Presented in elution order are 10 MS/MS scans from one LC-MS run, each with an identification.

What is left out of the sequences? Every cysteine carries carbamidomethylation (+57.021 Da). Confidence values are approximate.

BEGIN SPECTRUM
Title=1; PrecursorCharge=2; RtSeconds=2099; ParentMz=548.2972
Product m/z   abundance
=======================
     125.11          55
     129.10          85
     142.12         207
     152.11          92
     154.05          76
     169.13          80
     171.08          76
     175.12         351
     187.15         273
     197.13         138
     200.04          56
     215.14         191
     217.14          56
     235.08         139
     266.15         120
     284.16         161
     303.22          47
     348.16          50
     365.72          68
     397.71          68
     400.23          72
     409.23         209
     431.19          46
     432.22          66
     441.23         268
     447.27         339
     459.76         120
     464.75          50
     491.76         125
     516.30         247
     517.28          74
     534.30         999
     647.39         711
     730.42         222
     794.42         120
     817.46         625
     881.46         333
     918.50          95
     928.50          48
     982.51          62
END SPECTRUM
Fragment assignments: y1 (175.12); y2 (303.22); y4 (447.27); y5 (534.30); y6 (647.39); y7 (794.42); y7^2+ (397.71); y8 (881.46); y8^2+ (441.23); y9 (982.51); y9^2+ (491.76); b2 (215.14); y5-H2O (516.30); y5-NH3 (517.28); y7-CH4SO (730.42); y7-CH4SO^2+ (365.72); y8-CH4SO (817.46); y8-CH4SO^2+ (409.23); y8-H2O^2+ (432.22); y9-CH4SO (918.50); y9-CH4SO^2+ (459.76); b2-H2O (197.13); b3-H2O (284.16); b4-H2O (431.19); a2 (187.15); internal SM[Oxidation] (235.08); internal SM[Oxidation]L (348.16)
Possible peptides:
* LTSM[Oxidation]LSGSKR | high
Protein: Pseudouridylate synthase TRUB1 (TRUB1, Q8WWH5)

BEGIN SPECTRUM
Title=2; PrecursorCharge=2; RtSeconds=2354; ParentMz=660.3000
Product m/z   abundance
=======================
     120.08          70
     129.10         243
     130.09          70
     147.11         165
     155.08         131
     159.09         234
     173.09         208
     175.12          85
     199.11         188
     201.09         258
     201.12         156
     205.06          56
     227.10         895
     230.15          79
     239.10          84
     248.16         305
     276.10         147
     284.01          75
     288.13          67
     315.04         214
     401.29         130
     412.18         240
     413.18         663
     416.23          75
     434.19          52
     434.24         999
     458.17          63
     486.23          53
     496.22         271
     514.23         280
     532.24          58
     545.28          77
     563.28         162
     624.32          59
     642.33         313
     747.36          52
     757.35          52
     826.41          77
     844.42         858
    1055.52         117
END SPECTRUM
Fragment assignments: y1 (147.11); y2 (248.16); y3 (434.24); y4 (563.28); y6 (747.36); y7 (844.42); y8^2+ (496.22); b2 (201.09); y1-H2O (129.10); y1-NH3 (130.09); y2-H2O (230.15); y3-H2O (416.23); y4-H2O (545.28); y5-H2O (642.33); y7-H2O (826.41); y10-CH4SO (1055.52); b5-CH4SO (412.18); b5-H2O (458.17); a2 (173.09); internal PE-CO (199.11); internal GM[Oxidation] (205.06); internal PE (227.10); internal AGM[Oxidation] (276.10); internal WT (288.13); internal PEW (413.18); internal PEWT (514.23); W immonium (159.09)
Possible peptides:
* AEAGM[Oxidation]PSPEWTK | fairly high
Protein: Pseudouridylate synthase TRUB1 (TRUB1, Q8WWH5)

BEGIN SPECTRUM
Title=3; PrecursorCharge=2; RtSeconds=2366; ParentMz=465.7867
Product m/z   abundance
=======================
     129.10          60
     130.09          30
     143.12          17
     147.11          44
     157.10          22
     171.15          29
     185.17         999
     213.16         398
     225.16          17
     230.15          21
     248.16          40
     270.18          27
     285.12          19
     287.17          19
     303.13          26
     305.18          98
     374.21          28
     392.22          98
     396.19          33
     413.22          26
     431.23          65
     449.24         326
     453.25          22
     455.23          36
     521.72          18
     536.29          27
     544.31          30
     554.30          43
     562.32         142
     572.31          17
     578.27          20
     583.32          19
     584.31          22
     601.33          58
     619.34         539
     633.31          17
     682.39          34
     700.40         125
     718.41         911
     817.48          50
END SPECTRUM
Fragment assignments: y1 (147.11); y2 (248.16); y3 (305.18); y4 (392.22); y5 (449.24); y6 (562.32); y7 (619.34); y8 (718.41); y9 (817.48); b2 (213.16); y1-H2O (129.10); y1-NH3 (130.09); y2-H2O (230.15); y3-H2O (287.17); y4-H2O (374.21); y5-H2O (431.23); y6-H2O (544.31); y7-H2O (601.33); y8-H2O (700.40); a2 (185.17); internal VG (157.10); internal VGI (270.18); internal GSGT (303.13)
Possible peptides:
* LVVGIGSGTK | high
Protein: Pseudouridylate synthase TRUB1 (TRUB1, Q8WWH5)

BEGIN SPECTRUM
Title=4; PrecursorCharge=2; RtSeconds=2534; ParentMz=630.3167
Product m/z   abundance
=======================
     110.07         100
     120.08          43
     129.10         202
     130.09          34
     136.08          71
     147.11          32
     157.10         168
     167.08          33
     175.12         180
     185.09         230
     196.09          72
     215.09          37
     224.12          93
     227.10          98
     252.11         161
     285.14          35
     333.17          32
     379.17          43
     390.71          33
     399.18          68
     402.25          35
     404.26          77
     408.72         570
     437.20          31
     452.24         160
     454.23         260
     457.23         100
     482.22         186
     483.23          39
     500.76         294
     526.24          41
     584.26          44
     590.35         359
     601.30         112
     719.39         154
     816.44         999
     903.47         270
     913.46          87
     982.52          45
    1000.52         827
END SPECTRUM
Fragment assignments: y1 (175.12); y3 (404.26); y4 (590.35); y5 (719.39); y6 (816.44); y6^2+ (408.72); y7 (903.47); y7^2+ (452.24); y8 (1000.52); y8^2+ (500.76); y8-H2O (982.52); internal PS-CO (157.10); internal PS-H2O (167.08); internal PS (185.09); internal PE (227.10)
Possible peptides:
* AGMPSPEWTKR | high
Protein: Pseudouridylate synthase TRUB1 (TRUB1, Q8WWH5)

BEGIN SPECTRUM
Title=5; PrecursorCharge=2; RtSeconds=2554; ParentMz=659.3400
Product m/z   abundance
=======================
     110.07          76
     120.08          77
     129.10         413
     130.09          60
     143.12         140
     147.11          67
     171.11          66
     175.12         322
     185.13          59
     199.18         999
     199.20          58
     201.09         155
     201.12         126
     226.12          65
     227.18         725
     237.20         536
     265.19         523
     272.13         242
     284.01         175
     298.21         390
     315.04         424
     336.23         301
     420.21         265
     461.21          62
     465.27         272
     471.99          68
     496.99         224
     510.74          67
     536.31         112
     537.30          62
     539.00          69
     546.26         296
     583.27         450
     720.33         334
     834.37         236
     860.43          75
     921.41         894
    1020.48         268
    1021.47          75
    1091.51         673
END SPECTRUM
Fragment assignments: y1 (175.12); y4 (420.21); y5 (583.27); y6 (720.33); y7 (834.37); y8 (921.41); y8^2+ (461.21); y9 (1020.48); y9^2+ (510.74); y10 (1091.51); y10^2+ (546.26); b2 (227.18); b3 (298.21); a2 (199.18); internal AV-CO (143.12); internal AV (171.11); internal IA (185.13); H immonium (110.07)
Possible peptides:
* LIAVSNHYGGMR | fairly high
Protein: Ubiquitin carboxyl-terminal hydrolase 11 (USP11, P51784)

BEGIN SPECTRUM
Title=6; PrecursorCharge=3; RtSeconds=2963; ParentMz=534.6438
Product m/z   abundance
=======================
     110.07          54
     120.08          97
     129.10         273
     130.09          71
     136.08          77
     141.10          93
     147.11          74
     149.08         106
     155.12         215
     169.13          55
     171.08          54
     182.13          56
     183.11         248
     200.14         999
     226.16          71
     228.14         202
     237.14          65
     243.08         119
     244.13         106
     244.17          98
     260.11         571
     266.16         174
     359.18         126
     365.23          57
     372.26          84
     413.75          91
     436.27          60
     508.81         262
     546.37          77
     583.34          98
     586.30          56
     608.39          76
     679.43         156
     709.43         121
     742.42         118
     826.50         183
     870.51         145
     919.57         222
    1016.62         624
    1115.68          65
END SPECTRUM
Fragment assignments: y1 (147.11); y5 (546.37); y6 (709.43); y8 (919.57); y9 (1016.62); y9^2+ (508.81); y10 (1115.68); b2 (228.14); b3 (359.18); b5 (586.30); y1-H2O (129.10); y1-NH3 (130.09); a2 (200.14); internal MQ (260.11); Y immonium (136.08)
Possible peptides:
* NIMQVPPLYSALKK | high
Protein: Pseudouridylate synthase TRUB1 (TRUB1, Q8WWH5)

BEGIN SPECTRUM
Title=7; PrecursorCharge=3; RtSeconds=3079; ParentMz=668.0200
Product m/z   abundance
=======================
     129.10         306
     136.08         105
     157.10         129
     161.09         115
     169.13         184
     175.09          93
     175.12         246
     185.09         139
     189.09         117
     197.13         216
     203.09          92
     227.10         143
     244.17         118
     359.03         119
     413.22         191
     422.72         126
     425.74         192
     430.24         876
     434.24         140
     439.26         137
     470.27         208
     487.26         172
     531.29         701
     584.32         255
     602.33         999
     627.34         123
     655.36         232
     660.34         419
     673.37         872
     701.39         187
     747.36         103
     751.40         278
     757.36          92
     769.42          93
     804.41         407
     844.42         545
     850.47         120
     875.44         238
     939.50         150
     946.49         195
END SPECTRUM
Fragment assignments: y1 (175.12); y4 (430.24); y5 (531.29); y6 (602.33); y7 (673.37); y8 (804.41); y9 (875.44); y10 (946.49); b2 (189.09); b6 (627.34); y6-H2O (584.32); y7-H2O (655.36); a2 (161.09); internal SP-CO (157.10); internal PV-CO (169.13); internal AM-CO (175.09); internal SP (185.09); internal PV (197.13); internal AM (203.09); internal PVLE (439.26)
Possible peptides:
* TSPVLETAGTVAAMAATPSAR | high
Protein: Pseudouridylate synthase TRUB1 (TRUB1, Q8WWH5)

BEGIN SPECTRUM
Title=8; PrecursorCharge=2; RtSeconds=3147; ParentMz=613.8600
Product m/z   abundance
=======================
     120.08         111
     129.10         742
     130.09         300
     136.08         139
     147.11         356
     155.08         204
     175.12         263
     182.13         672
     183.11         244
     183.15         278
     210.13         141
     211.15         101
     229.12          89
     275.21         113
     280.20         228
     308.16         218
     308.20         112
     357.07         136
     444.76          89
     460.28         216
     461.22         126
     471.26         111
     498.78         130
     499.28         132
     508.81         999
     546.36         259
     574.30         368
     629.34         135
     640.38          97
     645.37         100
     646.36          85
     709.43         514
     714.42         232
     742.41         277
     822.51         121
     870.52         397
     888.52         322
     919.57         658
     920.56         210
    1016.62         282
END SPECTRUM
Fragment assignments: y1 (147.11); y2 (275.21); y5 (546.36); y6 (709.43); y7 (822.51); y8 (919.57); y8^2+ (460.28); y9 (1016.62); y9^2+ (508.81); b3 (308.16); y1-H2O (129.10); y1-NH3 (130.09); a2 (183.11); internal PL-CO (183.15); internal PL (211.15); internal PPL (308.20); internal PPLY (471.26); internal PPLYSA (629.34); Y immonium (136.08)
Possible peptides:
* [Gln->pyro-Glu]-QVPPLYSALKK | fairly high
Protein: Pseudouridylate synthase TRUB1 (TRUB1, Q8WWH5)

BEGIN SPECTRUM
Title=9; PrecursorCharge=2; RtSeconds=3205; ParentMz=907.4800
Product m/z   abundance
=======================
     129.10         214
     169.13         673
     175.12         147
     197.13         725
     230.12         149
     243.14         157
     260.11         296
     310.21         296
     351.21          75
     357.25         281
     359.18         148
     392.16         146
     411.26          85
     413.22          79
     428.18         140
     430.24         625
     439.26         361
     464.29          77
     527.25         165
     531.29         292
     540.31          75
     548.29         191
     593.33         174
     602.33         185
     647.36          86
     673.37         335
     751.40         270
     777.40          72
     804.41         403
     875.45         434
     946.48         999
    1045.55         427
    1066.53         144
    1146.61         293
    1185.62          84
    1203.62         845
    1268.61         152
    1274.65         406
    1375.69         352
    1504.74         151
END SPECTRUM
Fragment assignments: y1 (175.12); y4 (430.24); y5 (531.29); y6 (602.33); y7 (673.37); y8 (804.41); y9 (875.45); y10 (946.48); y11 (1045.55); y12 (1146.61); y13 (1203.62); y14 (1274.65); y15 (1375.69); y16 (1504.74); b2 (197.13); b3 (310.21); b4 (439.26); b5 (540.31); y4-NH3 (413.22); y13-H2O (1185.62); b6-H2O (593.33); b8-H2O (751.40); a2 (169.13); a4 (411.26); internal TAG (230.12); internal LE (243.14)
Possible peptides:
* PVLETAGTVAAMAATPSAR | high
Protein: Pseudouridylate synthase TRUB1 (TRUB1, Q8WWH5)

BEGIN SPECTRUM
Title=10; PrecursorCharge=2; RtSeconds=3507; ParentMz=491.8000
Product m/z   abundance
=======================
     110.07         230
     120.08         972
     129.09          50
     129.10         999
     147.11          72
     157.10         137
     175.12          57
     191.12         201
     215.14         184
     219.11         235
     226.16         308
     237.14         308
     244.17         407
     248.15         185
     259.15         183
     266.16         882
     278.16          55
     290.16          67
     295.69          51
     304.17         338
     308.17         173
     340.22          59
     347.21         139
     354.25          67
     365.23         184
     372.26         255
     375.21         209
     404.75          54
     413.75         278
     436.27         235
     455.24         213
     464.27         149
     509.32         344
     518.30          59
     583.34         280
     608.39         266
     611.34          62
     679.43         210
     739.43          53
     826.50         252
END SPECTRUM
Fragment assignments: y1 (147.11); y2 (244.17); y3 (372.26); y4 (509.32); y5 (608.39); y6 (679.43); y6^2+ (340.22); y7 (826.50); y7^2+ (413.75); b2 (157.10); b3 (304.17); b4 (375.21); b6 (611.34); b7 (739.43); y2-H2O (226.16); y3-H2O (354.25); a2 (129.10); a4 (347.21); a6 (583.34); internal FA-CO (191.12); internal FA (219.11); internal VH (237.14); internal HK (266.16); internal AVH (308.17); internal VHK (365.23); internal AVHK (436.27); internal FAVH (455.24); H immonium (110.07); F immonium (120.08)
Possible peptides:
* GVFAVHKPK | high
Protein: Pseudouridylate synthase TRUB1 (TRUB1, Q8WWH5)

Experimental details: Organism(s): Homo sapiens. Note that fragmentation was by HCD.